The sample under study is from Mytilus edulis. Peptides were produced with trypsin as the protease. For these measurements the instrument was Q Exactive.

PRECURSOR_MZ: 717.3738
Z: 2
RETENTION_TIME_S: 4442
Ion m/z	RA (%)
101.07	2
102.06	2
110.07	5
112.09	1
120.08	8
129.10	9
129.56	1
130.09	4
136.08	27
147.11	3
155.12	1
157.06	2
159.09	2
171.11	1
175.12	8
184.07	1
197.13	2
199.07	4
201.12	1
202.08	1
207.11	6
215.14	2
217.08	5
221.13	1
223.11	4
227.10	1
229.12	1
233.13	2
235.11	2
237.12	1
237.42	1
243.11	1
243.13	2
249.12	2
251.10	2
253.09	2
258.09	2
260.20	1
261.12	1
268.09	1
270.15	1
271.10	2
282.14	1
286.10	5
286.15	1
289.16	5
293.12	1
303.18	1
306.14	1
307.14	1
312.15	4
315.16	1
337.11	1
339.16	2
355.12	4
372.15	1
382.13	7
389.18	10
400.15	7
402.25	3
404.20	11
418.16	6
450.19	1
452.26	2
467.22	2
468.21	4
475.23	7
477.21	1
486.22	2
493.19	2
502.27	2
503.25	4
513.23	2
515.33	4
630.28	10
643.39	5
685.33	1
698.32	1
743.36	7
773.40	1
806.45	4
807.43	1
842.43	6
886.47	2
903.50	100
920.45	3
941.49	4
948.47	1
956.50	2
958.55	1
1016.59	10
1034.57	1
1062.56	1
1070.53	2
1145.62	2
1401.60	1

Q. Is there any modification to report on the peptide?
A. No, none.

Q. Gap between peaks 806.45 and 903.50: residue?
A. Subtraction gives 97.05, which matches the residue mass of proline (P) (97.05).

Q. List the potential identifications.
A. GGSSEIPYQIVQR (prob. 99%)

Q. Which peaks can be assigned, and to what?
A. Q immonium (101.07), E immonium (102.06), R-NH3 immonium (112.09), Y immonium (136.08), y1 (175.12), b3-H2O (184.07), SE-H2O internal (199.07), b3 (202.08), EI-CO internal (215.14), SE internal (217.08), PY-CO internal (233.13), EI internal (243.13), PY internal (261.12), b4-H2O (271.10), y2-NH3 (286.15), y2 (303.18), PYQ internal (389.18), b5-H2O (400.15), y3 (402.25), b5 (418.16), y7²⁺ (452.26), IPYQ internal (502.27), EIPY internal (503.25), b6-H2O (513.23), y4 (515.33), y5 (643.39), y6 (806.45), y7-NH3 (886.47), y7 (903.50), y8 (1016.59), y9 (1145.62)

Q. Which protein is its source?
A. RETSAT (MEDL_20503, A0A8S3RM98), residues 374 to 386.

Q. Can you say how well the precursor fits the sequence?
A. Compared with the calculated m/z (717.3728), the error amounts to +1.4 ppm.

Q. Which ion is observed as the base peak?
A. The m/z 903.50 peak is y7, meaning the last 7 residues (PYQIVQR), charge 1+.